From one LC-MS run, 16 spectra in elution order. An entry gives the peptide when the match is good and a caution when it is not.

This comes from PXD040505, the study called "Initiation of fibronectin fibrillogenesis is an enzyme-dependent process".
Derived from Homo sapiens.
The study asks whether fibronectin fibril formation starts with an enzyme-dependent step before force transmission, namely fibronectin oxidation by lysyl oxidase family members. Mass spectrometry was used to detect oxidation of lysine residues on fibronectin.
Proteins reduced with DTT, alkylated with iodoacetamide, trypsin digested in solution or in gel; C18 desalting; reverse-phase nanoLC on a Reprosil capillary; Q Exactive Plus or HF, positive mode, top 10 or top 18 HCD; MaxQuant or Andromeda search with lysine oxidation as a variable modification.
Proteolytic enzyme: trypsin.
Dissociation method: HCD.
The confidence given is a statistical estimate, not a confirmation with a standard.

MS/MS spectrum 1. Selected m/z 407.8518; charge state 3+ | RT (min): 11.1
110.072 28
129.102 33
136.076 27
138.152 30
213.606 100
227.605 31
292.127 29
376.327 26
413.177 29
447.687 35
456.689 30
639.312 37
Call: RC[Carbamidomethyl]HEGGQSYK [more likely than not, 70%]
Peak identities: y6 = 639.312; b3++ +RC[Carbamidomethyl]H = 227.605; b4++ +E = 292.127; b7++ +GGQ = 413.177; b8++ +S = 456.689; y1-H2O = 129.102; b8-H2O++ = 447.687; imm(H) = 110.072; imm(Y) = 136.076

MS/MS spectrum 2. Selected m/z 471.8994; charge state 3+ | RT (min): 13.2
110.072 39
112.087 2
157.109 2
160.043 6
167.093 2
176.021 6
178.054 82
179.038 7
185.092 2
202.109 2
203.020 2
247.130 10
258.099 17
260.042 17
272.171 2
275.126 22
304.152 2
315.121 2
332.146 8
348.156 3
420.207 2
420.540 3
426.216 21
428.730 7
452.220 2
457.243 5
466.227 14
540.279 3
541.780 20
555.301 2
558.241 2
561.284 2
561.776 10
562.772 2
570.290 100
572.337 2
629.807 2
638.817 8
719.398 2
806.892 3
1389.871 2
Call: HHPE[Carbamidomethyl]HFSGRPR [about even, 55%]; HHPEH[Carbamidomethyl]FSGRPR [less likely, 10%]; HH[Carbamidomethyl]PEHFSGRPR [less likely, 5%]
The peaks do not settle the modification site.
Peak identities for the first candidate: y2 +PR = 272.171; y5 +SGR = 572.337; y6 +F = 719.398; y7++ +H = 428.730; y9++ +PE[Carbamidomethyl] = 570.290; y10++ +H = 638.817; y10+++ = 426.216; b2 +HH = 275.126; b4 +PE[Carbamidomethyl] = 558.241; b5++ +H = 348.156; y1-H2O = 157.109; y5-NH3 = 555.301; y9-H2O++ = 561.284; y9-NH3++ = 561.776; y10-H2O++ = 629.807; a2 = 247.130; p-NH3+++ = 466.227; imm(H) = 110.072; imm(R-NH3) = 112.087

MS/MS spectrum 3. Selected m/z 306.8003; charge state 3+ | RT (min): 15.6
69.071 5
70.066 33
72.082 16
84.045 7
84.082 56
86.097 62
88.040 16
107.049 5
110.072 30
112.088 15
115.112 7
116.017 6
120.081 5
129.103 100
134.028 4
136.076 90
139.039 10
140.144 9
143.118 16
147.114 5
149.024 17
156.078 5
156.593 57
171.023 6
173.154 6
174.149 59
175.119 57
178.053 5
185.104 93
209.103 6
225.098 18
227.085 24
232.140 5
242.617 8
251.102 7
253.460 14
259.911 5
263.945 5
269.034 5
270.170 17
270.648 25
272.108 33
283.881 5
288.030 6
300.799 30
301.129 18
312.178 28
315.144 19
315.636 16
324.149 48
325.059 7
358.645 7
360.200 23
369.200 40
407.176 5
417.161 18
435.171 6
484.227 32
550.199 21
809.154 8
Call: C[Pyro-carbamidomethyl]KYDGHR [more likely than not, 65%]
Peak identities: y1 +R = 175.119; y2 +H = 312.178; y2++ = 156.593; y3 +G = 369.200; y3++ = 185.104; y4 +D = 484.227; y4++ = 242.617; y5++ +Y = 324.149; b2 +C[Pyro-carbamidomethyl]K = 272.108; b3 +Y = 435.171; b4 +D = 550.199; y5-H2O++ = 315.144; y5-NH3++ = 315.636; b3-H2O = 417.161; a1 = 116.017; a3 = 407.176; p-H2O+++ = 300.799; p-NH3+++ = 301.129; imm(K-NH3) = 84.082; imm(D) = 88.040; imm(H) = 110.072; imm(R-NH3) = 112.088; imm(Y) = 136.076

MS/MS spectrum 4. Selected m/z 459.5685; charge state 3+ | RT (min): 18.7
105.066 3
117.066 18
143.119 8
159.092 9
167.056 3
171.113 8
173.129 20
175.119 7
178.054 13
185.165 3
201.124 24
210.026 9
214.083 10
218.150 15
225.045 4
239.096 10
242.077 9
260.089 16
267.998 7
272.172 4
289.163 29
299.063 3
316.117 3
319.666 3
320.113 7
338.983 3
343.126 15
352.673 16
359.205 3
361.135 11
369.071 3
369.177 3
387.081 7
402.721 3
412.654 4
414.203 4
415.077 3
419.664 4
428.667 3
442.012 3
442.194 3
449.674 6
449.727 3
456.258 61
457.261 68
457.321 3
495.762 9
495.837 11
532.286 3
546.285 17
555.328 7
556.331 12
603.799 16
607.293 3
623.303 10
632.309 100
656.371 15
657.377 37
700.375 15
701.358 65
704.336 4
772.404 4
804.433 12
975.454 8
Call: IGDTWSK[Carbamidomethyl]KDNR [more likely than not, 70%]
Peak identities: y1 +R = 175.119; y2 +N = 289.163; y4 +KD = 532.286; y5++ +K[Carbamidomethyl] = 359.205; y6 +S = 804.433; y6++ = 402.721; y7++ +W = 495.762; y8++ +T = 546.285; y9++ +D = 603.799; y10++ +G = 632.309; b2 +IG = 171.113; y5-NH3 = 700.375; y10-H2O++ = 623.303; b4-H2O = 369.177; b7-H2O++ = 414.203; a2 = 143.119; imm(W) = 159.092

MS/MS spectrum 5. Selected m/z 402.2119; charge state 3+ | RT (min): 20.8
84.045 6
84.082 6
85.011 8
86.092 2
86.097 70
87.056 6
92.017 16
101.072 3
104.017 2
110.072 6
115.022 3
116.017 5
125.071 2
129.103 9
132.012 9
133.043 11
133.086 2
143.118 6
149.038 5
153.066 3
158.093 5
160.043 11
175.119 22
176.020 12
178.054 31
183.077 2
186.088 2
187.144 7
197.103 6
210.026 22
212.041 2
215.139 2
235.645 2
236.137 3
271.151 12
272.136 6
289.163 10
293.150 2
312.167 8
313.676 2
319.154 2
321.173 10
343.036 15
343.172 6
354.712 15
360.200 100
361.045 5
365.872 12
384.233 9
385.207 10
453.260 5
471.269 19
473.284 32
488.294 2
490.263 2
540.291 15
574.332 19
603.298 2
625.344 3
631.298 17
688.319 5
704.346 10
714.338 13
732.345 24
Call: [Carbamidomethyl]-GRISC[Carbamidomethyl]TIANR [more likely than not, 70%]
Peak identities: y1 +R = 175.119; y2 +N = 289.163; y3 +A = 360.200; y4 +I = 473.284; y5 +T = 574.332; y8+++ +ISC[Carbamidomethyl] = 312.167; b2 +[Carbamidomethyl]-GR = 271.151; b3 +I = 384.233; b4 +S = 471.269; b4++ = 236.137; b5 +C[Carbamidomethyl] = 631.298; b6 +T = 732.345; y1-NH3 = 158.093; y2-NH3 = 272.136; y3-NH3 = 343.172; b4-H2O = 453.260; b6-H2O = 714.338; a1 = 87.056; int AN = 186.088; int TI-CO = 187.144; int TI = 215.139; imm(L/I) = 86.097; imm(C(cam)) = 133.043

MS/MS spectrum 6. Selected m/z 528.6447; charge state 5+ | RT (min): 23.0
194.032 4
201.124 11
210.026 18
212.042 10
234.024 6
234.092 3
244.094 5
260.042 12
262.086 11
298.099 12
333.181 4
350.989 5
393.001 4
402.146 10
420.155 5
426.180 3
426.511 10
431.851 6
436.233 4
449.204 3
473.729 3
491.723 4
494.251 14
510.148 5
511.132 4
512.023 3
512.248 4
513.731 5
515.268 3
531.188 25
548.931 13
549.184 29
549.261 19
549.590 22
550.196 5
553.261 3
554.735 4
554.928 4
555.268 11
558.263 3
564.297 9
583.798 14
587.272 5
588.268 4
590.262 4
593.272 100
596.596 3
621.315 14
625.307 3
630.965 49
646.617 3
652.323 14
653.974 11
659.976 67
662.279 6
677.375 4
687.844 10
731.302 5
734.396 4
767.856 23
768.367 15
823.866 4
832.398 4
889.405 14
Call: C[Carbamidomethyl]TGTELSLDQC[Carbamidomethyl]AHHGTHITC[Carbamidomethyl]K[Carbamidomethyl]R [about even, 45%]; C[Carbamidomethyl]TGTELSLDQC[Carbamidomethyl]AHHGTH[Carbamidomethyl]ITC[Carbamidomethyl]KR [less likely, 25%]
The peaks do not settle the modification site.
Peak identities for the first candidate: y4 = 621.315; y5 +I = 734.396; y6++ +H = 436.233; y8++ +GT = 515.268; y9++ +H = 583.798; y10++ +H = 652.323; y11++ +A = 687.844; y12++ +C[Carbamidomethyl] = 767.856; y12+++ = 512.248; y13+++ +Q = 554.928; y14++ +D = 889.405; y14+++ = 593.272; y15+++ +L = 630.965; y16+++ +S = 659.976; b2 +C[Carbamidomethyl]T = 262.086; b4 +GT = 420.155; b6 +EL = 662.279; b4-H2O = 402.146; b5-H2O = 531.188; b7-H2O = 731.302; a2 = 234.092; int LS = 201.124; int DQ = 244.094

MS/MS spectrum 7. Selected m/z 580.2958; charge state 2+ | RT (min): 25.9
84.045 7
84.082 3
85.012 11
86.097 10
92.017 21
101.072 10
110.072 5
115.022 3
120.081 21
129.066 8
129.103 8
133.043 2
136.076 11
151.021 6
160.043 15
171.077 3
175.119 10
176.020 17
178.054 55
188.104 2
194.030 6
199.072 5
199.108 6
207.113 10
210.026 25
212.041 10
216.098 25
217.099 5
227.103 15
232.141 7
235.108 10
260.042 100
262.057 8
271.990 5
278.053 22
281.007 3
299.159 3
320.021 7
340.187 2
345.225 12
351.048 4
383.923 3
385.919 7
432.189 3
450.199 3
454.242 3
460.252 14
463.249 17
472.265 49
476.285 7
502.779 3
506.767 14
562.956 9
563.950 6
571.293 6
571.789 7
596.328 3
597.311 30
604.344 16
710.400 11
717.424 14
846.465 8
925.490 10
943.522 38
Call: FSSQIHN[Deamidated]LGR [almost certain, 99%]
Peak identities: y1 +R = 175.119; y2 +G = 232.141; y3 +L = 345.225; y4 +N[Deamidated] = 460.252; y5 +H = 597.311; y5++ = 299.159; y6 +I = 710.400; y8 +SQ = 925.490; y8++ = 463.249; y9++ +S = 506.767; b2 +FS = 235.108; b4 +SQ = 450.199; y8-H2O++ = 454.242; b2-H2O = 217.099; b4-H2O = 432.189; a2 = 207.113; p-H2O++ = 571.293; p-NH3++ = 571.789; imm(Q-NH3) = 84.045; imm(L/I) = 86.097; imm(Q) = 101.072; imm(H) = 110.072; imm(F) = 120.081

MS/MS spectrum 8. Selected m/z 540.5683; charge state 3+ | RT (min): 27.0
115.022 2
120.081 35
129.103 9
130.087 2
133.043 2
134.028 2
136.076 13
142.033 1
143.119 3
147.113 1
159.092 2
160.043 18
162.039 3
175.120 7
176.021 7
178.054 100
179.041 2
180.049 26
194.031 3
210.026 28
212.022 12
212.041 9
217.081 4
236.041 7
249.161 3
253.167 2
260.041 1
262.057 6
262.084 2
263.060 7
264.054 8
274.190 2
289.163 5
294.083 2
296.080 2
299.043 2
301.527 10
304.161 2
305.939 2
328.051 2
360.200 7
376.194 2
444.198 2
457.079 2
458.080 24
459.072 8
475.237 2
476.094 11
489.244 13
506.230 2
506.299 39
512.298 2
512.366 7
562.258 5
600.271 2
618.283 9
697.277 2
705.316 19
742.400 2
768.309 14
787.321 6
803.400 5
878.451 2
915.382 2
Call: NC[Carbamidomethyl]HIGDAFSEEANR [almost certain, 99%]
Peak identities: y1 +R = 175.120; y2 +N = 289.163; y3 +A = 360.200; y4 +E = 489.244; y5 +E = 618.283; y6 +S = 705.316; b6 = 697.277; b7 +A = 768.309; b8 +F = 915.382; y5-H2O = 600.271; imm(F) = 120.081; imm(C(cam)) = 133.043

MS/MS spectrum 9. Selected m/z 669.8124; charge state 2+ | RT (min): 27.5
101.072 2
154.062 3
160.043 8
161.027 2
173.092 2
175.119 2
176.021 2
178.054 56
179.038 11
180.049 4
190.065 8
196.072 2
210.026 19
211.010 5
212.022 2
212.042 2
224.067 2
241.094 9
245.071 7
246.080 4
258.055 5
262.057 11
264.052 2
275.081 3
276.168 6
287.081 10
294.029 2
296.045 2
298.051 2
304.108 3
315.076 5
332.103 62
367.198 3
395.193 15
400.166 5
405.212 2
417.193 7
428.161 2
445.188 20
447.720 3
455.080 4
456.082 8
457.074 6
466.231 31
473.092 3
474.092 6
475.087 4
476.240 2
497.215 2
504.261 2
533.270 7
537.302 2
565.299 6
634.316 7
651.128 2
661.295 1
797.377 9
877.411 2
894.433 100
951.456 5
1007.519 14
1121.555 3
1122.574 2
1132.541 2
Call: no peptide assigned

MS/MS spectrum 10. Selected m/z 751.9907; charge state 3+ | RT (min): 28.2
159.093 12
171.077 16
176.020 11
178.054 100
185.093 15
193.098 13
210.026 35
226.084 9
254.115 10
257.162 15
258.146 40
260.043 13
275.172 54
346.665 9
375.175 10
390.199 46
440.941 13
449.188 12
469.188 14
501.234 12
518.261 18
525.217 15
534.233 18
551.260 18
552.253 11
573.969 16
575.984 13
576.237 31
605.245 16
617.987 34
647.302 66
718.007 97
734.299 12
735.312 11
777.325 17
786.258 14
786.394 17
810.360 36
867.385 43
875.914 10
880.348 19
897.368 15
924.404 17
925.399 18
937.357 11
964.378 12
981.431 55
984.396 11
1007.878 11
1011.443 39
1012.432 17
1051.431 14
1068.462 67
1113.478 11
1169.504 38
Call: unidentified

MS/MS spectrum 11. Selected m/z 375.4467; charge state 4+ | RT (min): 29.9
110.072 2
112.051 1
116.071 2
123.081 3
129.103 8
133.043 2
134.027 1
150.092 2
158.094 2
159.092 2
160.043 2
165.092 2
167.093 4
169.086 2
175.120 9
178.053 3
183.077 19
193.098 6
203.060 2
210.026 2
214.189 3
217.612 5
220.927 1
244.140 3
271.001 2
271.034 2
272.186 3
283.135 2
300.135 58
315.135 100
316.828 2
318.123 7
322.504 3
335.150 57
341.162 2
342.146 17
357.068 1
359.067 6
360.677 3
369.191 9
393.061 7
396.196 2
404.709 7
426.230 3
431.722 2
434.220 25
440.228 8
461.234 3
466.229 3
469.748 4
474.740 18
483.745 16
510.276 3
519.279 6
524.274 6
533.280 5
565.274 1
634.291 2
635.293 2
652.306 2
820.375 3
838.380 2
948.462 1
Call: KWDLH[Carbamidomethyl]AASVVC[Carbamidomethyl]R [about even, 40%]; [Carbamidomethyl]-KWDLHAASVVC[Carbamidomethyl]R [less likely, 15%]; KWD[Carbamidomethyl]LHAASVVC[Carbamidomethyl]R [less likely, 10%]
The peaks do not settle the modification site.
Peak identities for the first candidate: y1 +R = 175.120; y2 +C[Carbamidomethyl] = 335.150; y3 +V = 434.220; y3++ = 217.612; b2++ +KW = 158.094; b5++ +DLH[Carbamidomethyl] = 369.191; b6++ +A = 404.709; b7++ +A = 440.228; b8++ +S = 483.745; y2-NH3 = 318.123; b5-NH3++ = 360.677; b6-NH3++ = 396.196; b8-H2O = 948.462; b8-H2O++ = 474.740; b9-H2O++ = 524.274; imm(H) = 110.072; imm(C(cam)) = 133.043; imm(W) = 159.092

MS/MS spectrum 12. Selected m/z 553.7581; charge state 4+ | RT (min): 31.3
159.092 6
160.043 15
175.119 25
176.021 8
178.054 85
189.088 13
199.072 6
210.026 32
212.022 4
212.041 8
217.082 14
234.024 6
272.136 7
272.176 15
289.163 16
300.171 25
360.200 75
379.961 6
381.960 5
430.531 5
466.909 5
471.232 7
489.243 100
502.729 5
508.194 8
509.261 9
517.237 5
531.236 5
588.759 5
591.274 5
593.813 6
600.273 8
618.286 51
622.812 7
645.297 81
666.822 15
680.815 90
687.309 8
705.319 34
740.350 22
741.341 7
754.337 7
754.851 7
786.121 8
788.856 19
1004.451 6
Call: IWVHNC[Carbamidomethyl]H[Carbamidomethyl]IGDAFSEEANR [less likely, 35%]; IWVH[Carbamidomethyl]NC[Carbamidomethyl]HIGDAFSEEANR [less likely, 35%]; [Carbamidomethyl]-IWVHNC[Carbamidomethyl]HIGDAFSEEANR [less likely, 5%]
The peaks do not settle the modification site.
Peak identities for the first candidate: y1 +R = 175.119; y2 +N = 289.163; y3 +A = 360.200; y4 +E = 489.243; y5 +E = 618.286; y6 +S = 705.319; b2 +IW = 300.171; b7 = 1004.451; b7++ = 502.729; b10++ +IGD = 645.297; b10+++ = 430.531; b11++ +A = 680.815; y2-NH3 = 272.136; y4-H2O = 471.232; y5-H2O = 600.273; y6-H2O = 687.309; b13-H2O++ = 788.856; a2 = 272.176; int SE-CO = 189.088; int SE-H2O = 199.072; int SE = 217.082; imm(W) = 159.092

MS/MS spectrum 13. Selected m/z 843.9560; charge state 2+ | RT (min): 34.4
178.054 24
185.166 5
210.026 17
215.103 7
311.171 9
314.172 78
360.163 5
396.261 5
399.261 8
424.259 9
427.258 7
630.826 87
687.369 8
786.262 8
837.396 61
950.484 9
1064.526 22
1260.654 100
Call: VDVIPVNLPGEH[Carbamidomethyl]GQR [less likely, 30%]; VDVIPVNLPGE[Carbamidomethyl]HGQR [less likely, 10%]
The peaks do not settle the modification site.
Peak identities for the first candidate: y7 = 837.396; y8 +L = 950.484; y9 +N = 1064.526; y11 +PV = 1260.654; y11++ = 630.826; y12++ +I = 687.369; b2 +VD = 215.103; b3 +V = 314.172; b4 +I = 427.258; a4 = 399.261; int PVN = 311.171; int IPVN = 424.259

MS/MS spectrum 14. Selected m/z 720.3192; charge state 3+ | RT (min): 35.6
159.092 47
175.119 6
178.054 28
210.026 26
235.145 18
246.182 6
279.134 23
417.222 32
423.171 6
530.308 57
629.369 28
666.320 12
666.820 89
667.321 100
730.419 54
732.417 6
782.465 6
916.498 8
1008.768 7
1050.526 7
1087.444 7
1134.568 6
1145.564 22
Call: VYC[Carbamidomethyl]DMNTEN[Deamidated]GGWTVIQNR at M+1 [highly likely, 85%]
Peak identities: y1 +R = 175.119; y3 +QN = 417.222; y4 +I = 530.308; y5 +V = 629.369; y6 +T = 730.419; y7 +W = 916.498; y10 +N[Deamidated]GG = 1145.564; b3 +VYC[Carbamidomethyl] = 423.171; a2 = 235.145; imm(W) = 159.092

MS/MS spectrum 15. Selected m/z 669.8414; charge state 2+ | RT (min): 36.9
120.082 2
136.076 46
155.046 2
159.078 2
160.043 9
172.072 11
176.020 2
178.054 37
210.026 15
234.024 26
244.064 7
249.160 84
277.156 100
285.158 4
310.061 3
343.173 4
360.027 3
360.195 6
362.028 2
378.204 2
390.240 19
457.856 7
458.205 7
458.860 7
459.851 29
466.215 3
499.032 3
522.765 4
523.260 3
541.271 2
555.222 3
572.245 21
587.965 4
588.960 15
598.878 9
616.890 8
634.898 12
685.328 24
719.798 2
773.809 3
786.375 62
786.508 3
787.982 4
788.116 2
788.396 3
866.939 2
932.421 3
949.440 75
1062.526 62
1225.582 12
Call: IYLYTLNDN[Ammonia-loss]AR [more likely than not, 65%]; IYLYTLN[Ammonia-loss]DNAR [less likely, 5%]
The peaks do not settle the modification site.
Peak identities for the first candidate: y3 +N[Ammonia-loss]AR = 343.173; y4 +D = 458.205; y5 +N = 572.245; y6 +L = 685.328; y7 +T = 786.375; y8 +Y = 949.440; y9 +L = 1062.526; y10 +Y = 1225.582; b2 +IY = 277.156; b3 +L = 390.240; y5-NH3 = 555.222; y8-NH3 = 932.421; y8-H2O++ = 466.215; y9-H2O++ = 522.765; a2 = 249.160; int LYT-H2O = 360.195; int LYT = 378.204; int YLYT = 541.271; imm(Y) = 136.076

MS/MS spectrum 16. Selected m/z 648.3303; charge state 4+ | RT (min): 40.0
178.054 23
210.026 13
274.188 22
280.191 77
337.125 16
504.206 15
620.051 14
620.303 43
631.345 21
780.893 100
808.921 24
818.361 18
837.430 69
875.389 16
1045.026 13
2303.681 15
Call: LPGFSDSNVIEVEH[Carbamidomethyl]HLQVEEVR [less likely, 15%]; LPGFSDSNVIEVEHH[Carbamidomethyl]LQVEEVR [less likely, 15%]; LPGFSDSNVIEVE[Carbamidomethyl]HHLQVEEVR [less likely, 5%]; LPGFSDSNVIE[Carbamidomethyl]VEHHLQVEEVR [less likely, 5%]
The peaks do not settle the modification site.
Peak identities for the first candidate: y2 +VR = 274.188; y5 +VEE = 631.345; y12++ = 780.893; y13++ +I = 837.430; y17++ = 1045.026; b8 = 818.361; int PGFSD = 504.206